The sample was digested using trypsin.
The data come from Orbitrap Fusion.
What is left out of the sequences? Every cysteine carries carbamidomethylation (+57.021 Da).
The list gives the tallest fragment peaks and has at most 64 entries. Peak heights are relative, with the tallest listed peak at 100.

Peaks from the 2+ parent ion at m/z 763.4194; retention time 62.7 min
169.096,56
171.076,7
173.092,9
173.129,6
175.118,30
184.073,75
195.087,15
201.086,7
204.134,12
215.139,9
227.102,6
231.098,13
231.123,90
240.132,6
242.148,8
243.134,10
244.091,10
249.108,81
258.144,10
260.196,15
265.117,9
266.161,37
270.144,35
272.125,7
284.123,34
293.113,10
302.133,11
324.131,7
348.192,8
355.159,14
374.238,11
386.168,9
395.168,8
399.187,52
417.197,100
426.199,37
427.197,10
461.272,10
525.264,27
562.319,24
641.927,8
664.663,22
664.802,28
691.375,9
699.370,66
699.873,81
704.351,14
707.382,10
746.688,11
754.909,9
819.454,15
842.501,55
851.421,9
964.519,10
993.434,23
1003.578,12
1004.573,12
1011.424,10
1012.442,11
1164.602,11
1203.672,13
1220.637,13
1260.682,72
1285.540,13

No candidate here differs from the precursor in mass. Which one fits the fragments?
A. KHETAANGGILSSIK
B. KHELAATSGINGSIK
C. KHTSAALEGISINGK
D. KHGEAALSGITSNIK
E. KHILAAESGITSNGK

Choice D, KHGEAALSGITSNIK. Matched ions (b and y): 4 for A, 4 for B, 4 for C, 11 for D and 4 for E.

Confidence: 0.99
Identified fragments: 240.132 [int(LSG-H2O)], 258.144 [int(LSG)], 260.196 [y2], 266.161 [b2], 272.125 [int(EAA)], 324.131 [int(HGE)], 374.238 [y3], 395.168 [int(HGEA)], 461.272 [y4], 562.319 [y5], 699.370 [y14²⁺], 699.873 [y14²⁺ M+1], 707.382 [b7], 754.909 [prec-NH3²⁺], 819.454 [y8], 964.519 [b10], 1003.578 [y10], 1004.573 [y10 M+1], 1260.682 [y13]